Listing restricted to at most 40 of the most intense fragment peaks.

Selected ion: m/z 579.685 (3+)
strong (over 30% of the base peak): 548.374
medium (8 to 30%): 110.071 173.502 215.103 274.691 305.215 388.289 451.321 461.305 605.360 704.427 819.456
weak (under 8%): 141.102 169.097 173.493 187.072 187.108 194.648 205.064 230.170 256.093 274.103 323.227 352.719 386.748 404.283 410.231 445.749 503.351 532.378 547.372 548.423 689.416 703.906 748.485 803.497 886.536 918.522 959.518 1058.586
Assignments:
187.072,DA internal
187.108,DV-CO internal
215.103,DV internal
256.093,DAS-H2O internal
274.103,DAS internal
274.691,y2 2+
305.215,cleaved tag
352.719,b4 2+
451.321,y1
532.378,b2
548.374,y2
605.360,K[+304.2071]GD internal
704.427,b4
748.485,y4
803.497,b5
918.522,b6
1058.586,b8-H2O
Suggested sequence: VK[+304.2071]GDVDASLPK[+304.2071]
Conf.: 99%
Mods: a TMTpro tag on K2 and a TMTpro tag on K11; Explained intensity: 63%; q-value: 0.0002; Neutral mass: 1736.033 Da

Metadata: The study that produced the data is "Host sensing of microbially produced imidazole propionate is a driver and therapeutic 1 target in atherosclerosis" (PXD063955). The sample comes from Mus musculus. Cells lysed in 2% SDS/TCEP buffer with protease and phosphatase inhibitors, boiled, clarified; protein digested and analysed by LC-MS/MS on an Orbitrap Fusion, likely isobaric-labelled multiplexes with peptide fractions. Protein digestion was performed with trypsin. MS2 spectra: HCD, acquired on Orbitrap Fusion.